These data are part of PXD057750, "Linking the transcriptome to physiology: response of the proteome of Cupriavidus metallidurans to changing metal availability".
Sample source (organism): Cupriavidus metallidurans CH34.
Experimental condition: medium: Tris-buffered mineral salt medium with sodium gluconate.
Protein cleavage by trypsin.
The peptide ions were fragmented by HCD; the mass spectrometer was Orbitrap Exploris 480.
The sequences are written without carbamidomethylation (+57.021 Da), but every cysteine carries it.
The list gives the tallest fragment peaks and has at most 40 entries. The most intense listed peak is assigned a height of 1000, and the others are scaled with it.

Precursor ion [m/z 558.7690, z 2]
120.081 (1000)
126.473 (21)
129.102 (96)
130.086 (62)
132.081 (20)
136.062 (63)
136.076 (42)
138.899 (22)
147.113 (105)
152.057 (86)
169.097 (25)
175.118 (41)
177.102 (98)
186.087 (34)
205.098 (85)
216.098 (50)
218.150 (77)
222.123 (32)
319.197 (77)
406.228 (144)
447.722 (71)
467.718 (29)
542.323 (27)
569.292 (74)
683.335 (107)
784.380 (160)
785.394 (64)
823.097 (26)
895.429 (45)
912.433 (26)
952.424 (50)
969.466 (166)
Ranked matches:
1. FGQTNYSTAK, 99%
Modifications: none | Chemical formula: C49H73N13O17 | Calculated monoisotopic mass: 1115.5247 Da | Precursor mass error: -1.2 ppm | Backbone bonds with an ion: 9 of 9 | Protein's organism: Cupriavidus metallidurans | Neutral mass: 1115.523 Da | Specificity: one end was not made by the enzyme
Fragment annotation:
120.081 → Imm-F
129.102 → y1-H2O
130.086 → y1-NH3
136.076 → Imm-Y
147.113 → y1
177.102 → a2
186.087 → int. GQ
205.098 → b2
216.098 → int. TN
218.150 → y2
319.197 → y3
406.228 → y4
447.722 → y8-H2O++
569.292 → y5
683.335 → y6
784.380 → y7
912.433 → y8
969.466 → y9